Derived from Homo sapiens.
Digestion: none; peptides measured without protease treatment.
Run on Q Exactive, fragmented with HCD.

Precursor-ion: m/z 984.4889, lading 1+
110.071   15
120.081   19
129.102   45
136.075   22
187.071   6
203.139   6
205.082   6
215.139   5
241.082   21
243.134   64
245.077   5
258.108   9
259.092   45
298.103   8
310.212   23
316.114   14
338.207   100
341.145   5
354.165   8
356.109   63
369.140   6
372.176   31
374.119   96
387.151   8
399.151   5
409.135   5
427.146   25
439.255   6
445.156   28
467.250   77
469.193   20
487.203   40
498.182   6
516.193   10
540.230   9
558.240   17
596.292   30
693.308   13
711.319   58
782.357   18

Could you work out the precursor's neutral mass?
983.482 Da, i.e. (m/z − 1.00728) × 1.

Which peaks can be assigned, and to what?
b3 = 338.207, internal-EED = 374.119, b4 = 467.250, internal-EED-H2O = 356.109, b6 = 711.319, internal-IEED = 487.203, internal-IEE = 372.176, b5 = 596.292, internal-EEDA = 445.156, a3 = 310.212, b7 = 782.357, internal-EDA = 316.114, b6-H2O = 693.308, internal-DAA = 258.108, internal-EDA-H2O = 298.103, internal-EDAA = 387.151, internal-IEE-H2O = 354.165, a4 = 439.255, y2 = 203.139

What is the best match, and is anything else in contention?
{"(pyro)-QIIEEDAAL": 0.99}

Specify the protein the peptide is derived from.
Ribosome biogenesis protein BRX1 homolog (BRIX1, Q8TDN6), residues 221 to 229.

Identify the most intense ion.
What appears at m/z 338.207 is b3, namely the first 3 residues (QII), charge 1+.

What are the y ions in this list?
y2.

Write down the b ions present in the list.
b3, b4, b5, b6 and b7.